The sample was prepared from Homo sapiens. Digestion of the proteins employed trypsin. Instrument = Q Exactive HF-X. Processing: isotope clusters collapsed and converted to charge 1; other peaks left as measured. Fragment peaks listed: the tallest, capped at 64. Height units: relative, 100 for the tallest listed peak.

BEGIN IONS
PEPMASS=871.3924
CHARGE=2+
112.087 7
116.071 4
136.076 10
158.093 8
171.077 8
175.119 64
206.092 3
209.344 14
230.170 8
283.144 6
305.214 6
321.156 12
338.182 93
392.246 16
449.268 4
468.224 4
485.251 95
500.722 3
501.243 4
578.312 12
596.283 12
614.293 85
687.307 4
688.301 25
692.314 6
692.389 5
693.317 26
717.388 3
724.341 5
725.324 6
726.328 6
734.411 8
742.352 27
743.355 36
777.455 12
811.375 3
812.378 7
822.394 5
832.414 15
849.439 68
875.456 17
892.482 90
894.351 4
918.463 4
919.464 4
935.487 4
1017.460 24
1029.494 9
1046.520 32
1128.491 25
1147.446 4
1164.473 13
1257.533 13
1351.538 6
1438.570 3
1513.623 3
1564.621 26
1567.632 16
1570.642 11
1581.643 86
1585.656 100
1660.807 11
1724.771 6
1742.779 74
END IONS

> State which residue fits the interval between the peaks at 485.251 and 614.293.
Gap 129.042: glutamate (E), residue mass 129.043.

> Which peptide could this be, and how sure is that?
[TMTpro]-SGERDC[Trioxidation]QEFYR
How sure: 0.90

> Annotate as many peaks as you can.
112.087 is R-17 immonium, 136.076 is Y immonium, 158.093 is y1-17, 175.119 is y1, 305.214 is whole tag, 321.156 is y2-17, 338.182 is y2, 392.246 is b1, 449.268 is b2, 468.224 is y3-17, 485.251 is y3, 500.722 is b6^2, 578.312 is b3, 596.283 is y4-18, 614.293 is y4, 717.388 is b4-17, 724.341 is y5-18, 725.324 is y5-17, 734.411 is b4, 742.352 is y5, 832.414 is b5-17, 849.439 is b5, 1128.491 is b7, 1147.446 is y8-17, 1164.473 is y8, 1257.533 is b8

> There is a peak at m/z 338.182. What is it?
The m/z 338.182 peak is y2, meaning the last 2 residues (YR), charge 1+.

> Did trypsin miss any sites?
Uncut after R4; total 1.